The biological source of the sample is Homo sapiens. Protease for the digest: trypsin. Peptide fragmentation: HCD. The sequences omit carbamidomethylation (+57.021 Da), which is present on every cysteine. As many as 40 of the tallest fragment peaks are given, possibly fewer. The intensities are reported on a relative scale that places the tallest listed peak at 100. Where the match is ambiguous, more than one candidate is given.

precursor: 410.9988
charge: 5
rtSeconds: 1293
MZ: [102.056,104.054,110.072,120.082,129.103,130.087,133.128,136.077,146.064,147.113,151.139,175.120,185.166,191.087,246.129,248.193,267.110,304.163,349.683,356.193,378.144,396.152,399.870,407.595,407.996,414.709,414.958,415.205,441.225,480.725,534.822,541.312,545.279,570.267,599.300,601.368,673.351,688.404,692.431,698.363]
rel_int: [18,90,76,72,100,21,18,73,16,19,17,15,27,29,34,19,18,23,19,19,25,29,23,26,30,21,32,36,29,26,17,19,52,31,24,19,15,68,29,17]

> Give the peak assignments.
immonium E 102.06, immonium M 104.05, immonium H 110.07, immonium F 120.08, immonium Y 136.08, y1 175.12, b2 267.11, y2 304.16, y5^2 349.68, b3-H2O 378.14, b3 396.15, p-NH3^5 407.60, y6^2 415.21, y3 441.23, y7^2 480.73, y4 570.27, y5 698.36

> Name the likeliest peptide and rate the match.
HEEFKKYEMMKEHER, probability 99%

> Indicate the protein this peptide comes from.
Nucleobindin-2 (NUCB2, P80303), residues 174 to 188.

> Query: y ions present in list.
y1, y2, y3, y4, y5, y6 and y7.